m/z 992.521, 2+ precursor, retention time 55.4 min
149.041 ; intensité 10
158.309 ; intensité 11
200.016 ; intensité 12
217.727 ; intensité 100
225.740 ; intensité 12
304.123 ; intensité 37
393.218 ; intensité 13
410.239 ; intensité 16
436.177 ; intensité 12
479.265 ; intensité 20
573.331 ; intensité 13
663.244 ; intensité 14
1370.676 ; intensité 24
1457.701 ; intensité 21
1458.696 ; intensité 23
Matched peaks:
573.33: y5
1370.68: y13
1457.70: y14 +S
1458.70: y14 isotope
Best candidate: VSLGGISPAGQETVDANLQK (0.60)

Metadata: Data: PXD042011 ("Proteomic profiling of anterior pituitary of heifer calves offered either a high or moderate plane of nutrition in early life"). Organism(s): Bos taurus. Recorded for this sample: material: anterior pituitary; time: 21 weeks of age. The digest was prepared with trypsin. Mass spectrometer Q Exactive HF, fragmentation HCD.